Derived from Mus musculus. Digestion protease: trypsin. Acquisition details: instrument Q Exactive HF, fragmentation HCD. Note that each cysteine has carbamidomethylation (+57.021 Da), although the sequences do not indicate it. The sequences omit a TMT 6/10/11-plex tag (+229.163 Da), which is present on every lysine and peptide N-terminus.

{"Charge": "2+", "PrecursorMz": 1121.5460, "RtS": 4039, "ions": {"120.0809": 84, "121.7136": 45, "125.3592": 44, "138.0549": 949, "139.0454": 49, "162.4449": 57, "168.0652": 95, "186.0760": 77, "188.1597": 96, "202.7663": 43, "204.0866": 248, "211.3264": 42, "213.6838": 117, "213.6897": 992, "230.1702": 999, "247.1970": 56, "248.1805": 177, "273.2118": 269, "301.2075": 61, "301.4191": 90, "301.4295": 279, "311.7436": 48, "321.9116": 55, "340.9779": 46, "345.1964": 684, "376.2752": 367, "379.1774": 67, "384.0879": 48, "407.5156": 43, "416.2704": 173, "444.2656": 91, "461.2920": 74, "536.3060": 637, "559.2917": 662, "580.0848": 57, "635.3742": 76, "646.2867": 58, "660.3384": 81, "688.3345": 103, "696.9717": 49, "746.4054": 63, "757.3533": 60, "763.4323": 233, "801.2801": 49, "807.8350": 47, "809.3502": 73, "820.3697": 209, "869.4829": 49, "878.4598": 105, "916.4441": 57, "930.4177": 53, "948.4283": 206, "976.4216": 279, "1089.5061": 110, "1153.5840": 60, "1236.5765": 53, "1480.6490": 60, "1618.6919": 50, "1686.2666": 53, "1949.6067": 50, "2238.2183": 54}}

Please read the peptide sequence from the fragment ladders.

From precursor m/z 1121.5460 and charge 2+, the neutral mass comes to 2241.077 Da.

y ions in order from the C-terminus, measured from water plus a proton (19.018):
y1 376.2752: +357.2574 = K(+229.16)
y2 536.3060: +160.0308 = C(+57.02)
y3 635.3742: +99.0682 = V
y4 763.4323: +128.0581 = Q
y5 878.4598: +115.0275 = D
y7 1153.5840: +275.1242 = possibly F + Q
Last y -> MH+ (whole peptide): 1088.50 = a gap, not read here

Starting from a proton (1.007), the b series reads from the N-terminus:
b1 345.1964: +344.1891 = D with the terminal +229.16
b2 444.2656: +99.0692 = V
b3 559.2917: +115.0261 = D
b4 688.3345: +129.0428 = E
b6 976.4216: +288.0871 = possibly C(+57.02) + Q
b7 1089.5061: +113.0845 = L/I
b8 1236.5765: +147.0704 = F

Given the precursor mass, the b ion at 1236.5765 and the y ion at 878.4598 break bonds that are 128.06 apart: Q

Putting the steps together: DVDE<gap 288.0871>LFQDQVCK. This is not a full sequence. Leu and Ile weigh the same, so both are written L.

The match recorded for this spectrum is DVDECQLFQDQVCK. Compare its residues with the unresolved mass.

C[+57.0215]Q weighs 288.089, for the gap of 288.0871.
Peptide mass: 2241.081 Da (calculated).

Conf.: 0.99
Matched peaks:
120.0809	imm F
230.1702	cleaved tag
345.1964	b1
376.2752	y1
416.2704	a2
444.2656	b2
536.3060	y2
559.2917	b3
635.3742	y3
660.3384	a4
688.3345	b4
746.4054	y4-NH3
763.4323	y4
878.4598	y5
948.4283	a6
976.4216	b6
1089.5061	b7
1153.5840	y7
1236.5765	b8